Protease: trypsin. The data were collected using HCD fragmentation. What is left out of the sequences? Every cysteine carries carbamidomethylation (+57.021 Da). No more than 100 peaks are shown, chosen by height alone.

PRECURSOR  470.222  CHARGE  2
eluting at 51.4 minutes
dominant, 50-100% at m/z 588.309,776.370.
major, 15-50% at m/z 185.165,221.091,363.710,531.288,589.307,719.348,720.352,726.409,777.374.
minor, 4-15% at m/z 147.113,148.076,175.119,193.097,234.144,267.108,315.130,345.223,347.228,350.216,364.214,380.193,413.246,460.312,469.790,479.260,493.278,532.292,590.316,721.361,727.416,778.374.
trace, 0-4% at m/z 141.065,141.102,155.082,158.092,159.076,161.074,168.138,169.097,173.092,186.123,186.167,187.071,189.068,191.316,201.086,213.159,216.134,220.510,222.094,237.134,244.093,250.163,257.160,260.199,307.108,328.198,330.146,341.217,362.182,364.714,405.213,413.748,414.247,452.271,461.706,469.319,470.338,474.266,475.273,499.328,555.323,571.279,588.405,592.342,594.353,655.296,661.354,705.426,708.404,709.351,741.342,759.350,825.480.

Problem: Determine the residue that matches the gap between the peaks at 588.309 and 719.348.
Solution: The distance between the peaks is 131.039, which fits the residue mass of methionine (M), 131.040.

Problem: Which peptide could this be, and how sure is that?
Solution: YGMGGEAVR, 0.99

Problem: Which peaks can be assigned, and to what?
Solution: y1-NH3+ (158.092), int(GE-CO) (159.076), int(GM-CO) (161.074), int(EA-CO) (173.092), y1+ (175.119), int(GE) (187.071), int(GM) (189.068), a2+ (193.097), int(EA) (201.086), b2+ (221.091), b2+ 13C (222.094), int(GGE) (244.093), y2-NH3+ (257.160), int(GGEA) (315.130), y3-NH3+ (328.198), y3+ (345.223), precursor-NH3++ (461.706), y4+ (474.266), y4+ 13C (475.273), y5+ (531.288), y5+ 13C (532.292), y6-NH3+ (571.279), y6+ (588.309), y6+ 13C (589.307), y6+ 13C2 (590.316), y7+ (719.348), y7+ 13C (720.352), y7+ 13C2 (721.361), y8-NH3+ (759.350), y8+ (776.370), y8+ 13C (777.374), y8+ 13C2 (778.374)
Likely co-fragmented peptide: LVHEILSK/2 at m/z 469.79, with y1+ (147.113), b2+ (213.159), y2+ (234.144), y3+ (347.228), b3+ (350.216), y4+ (460.312), b4+ (479.260), b5+ (592.342), b6+ (705.426), y6+ (726.409), y7+ (825.480)